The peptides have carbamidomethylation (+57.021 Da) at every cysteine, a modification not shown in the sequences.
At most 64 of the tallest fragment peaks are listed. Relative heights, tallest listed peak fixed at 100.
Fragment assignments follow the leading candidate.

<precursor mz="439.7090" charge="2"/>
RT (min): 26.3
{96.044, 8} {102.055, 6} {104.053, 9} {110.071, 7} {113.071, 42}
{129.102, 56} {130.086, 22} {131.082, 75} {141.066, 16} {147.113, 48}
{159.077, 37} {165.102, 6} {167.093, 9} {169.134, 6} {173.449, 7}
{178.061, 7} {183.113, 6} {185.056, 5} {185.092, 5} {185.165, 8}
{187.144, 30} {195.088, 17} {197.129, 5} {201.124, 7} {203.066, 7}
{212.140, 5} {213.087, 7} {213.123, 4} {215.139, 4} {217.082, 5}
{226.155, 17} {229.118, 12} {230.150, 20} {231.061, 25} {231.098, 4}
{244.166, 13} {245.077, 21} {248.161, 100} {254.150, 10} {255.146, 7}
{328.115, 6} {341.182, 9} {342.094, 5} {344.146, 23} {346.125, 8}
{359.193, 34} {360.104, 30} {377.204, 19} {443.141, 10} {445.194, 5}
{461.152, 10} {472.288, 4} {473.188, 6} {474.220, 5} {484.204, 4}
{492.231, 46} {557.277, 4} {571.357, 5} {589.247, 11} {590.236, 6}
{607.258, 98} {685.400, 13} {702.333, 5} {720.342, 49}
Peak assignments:
  248.161 y2
  607.258 y5
  131.082 a2
  129.102 y1-H2O
  720.342 y6
  147.113 y1
  492.231 y4
  159.077 b2
  359.193 y3-H2O
  187.144 int TL-CO
  360.104 int DDE
  231.061 int DD
  344.146 int LDD
  130.086 y1-NH3
  245.077 int DE
  230.150 y2-H2O
  377.204 y3
  141.066 b2-H2O
  244.166 a3
  229.118 int LD
  589.247 y5-H2O
  461.152 int DDET
  254.150 b3-H2O
  346.125 int DET
  213.087 int ET-H2O
  201.124 int LD-CO
  203.066 int DD-CO
  102.055 Imm-E
  590.236 y5-NH3
  328.115 int DET-H2O
  473.188 int LDDE
  474.220 y4-H2O
  445.194 int TLDD
  197.129 int TL-H2O
  217.082 int DE-CO
  702.333 y6-H2O
  342.094 int DDE-H2O
  215.139 int TL
  231.098 int ET
  484.204 b5-H2O
Leading candidate: GTLDDETK
How sure: near certain, 99%
Mods: none; Chemical formula: C35H59N9O17; Calculated monoisotopic mass: 877.4029 Da; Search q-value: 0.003; Protein: Cell division protein FtsA (ftsA, D5RBA7); Organism: Fusobacterium nucleatum; Residues the ladder does not order: G1-T2

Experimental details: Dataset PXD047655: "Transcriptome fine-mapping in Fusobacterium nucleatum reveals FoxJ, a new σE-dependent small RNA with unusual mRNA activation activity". Species of origin: Fusobacterium nucleatum subsp. nucleatum ATCC 23726. Conditions of this sample: strain: ATCC 23726; material: cells; genome: NZ_CP028109.1. Enzymatic digestion was performed using trypsin. Peptides were fragmented with HCD and the spectra were recorded on Orbitrap Fusion.